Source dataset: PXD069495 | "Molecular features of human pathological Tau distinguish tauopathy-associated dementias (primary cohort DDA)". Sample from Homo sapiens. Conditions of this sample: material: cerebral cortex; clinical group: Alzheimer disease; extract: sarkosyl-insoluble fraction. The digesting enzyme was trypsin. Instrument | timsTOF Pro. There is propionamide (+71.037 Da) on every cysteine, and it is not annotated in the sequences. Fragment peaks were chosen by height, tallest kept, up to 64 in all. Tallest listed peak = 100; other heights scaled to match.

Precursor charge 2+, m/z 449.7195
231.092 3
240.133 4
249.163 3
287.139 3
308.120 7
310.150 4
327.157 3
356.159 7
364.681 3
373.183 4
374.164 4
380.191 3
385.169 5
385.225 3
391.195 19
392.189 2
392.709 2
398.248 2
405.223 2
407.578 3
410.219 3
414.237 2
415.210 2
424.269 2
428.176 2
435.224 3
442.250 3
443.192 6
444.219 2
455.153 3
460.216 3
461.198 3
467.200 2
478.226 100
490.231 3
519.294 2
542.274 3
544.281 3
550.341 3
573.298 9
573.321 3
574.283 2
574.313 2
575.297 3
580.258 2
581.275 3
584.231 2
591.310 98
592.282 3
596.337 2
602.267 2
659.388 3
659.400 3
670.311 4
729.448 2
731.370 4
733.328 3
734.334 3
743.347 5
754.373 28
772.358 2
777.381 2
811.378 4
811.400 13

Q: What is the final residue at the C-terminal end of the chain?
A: That is arginine (R).

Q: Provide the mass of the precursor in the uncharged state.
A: M = (m/z − 1.00728) × 2 = 897.424 Da.

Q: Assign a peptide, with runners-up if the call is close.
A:
#1 SGYLSSER | 0.99

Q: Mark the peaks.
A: 478.226 (y4), 591.310 (y5), 754.373 (y6), 391.195 (y3), 811.400 (y7), 573.298 (y5-H2O), 308.120 (b3), 374.164 (y3-NH3), 373.183 (y3-H2O), 461.198 (y4-NH3), 460.216 (y4-H2O), 490.231 (b5-H2O), 287.139 (y2-NH3), 574.283 (y5-NH3)

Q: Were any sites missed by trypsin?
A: No, none.

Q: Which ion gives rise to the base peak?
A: m/z 478.226 is due to y4, that is, the last 4 residues (SSER), charge 1+.

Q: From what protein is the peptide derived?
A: Ezrin (EZR, P15311), residues 144 to 151.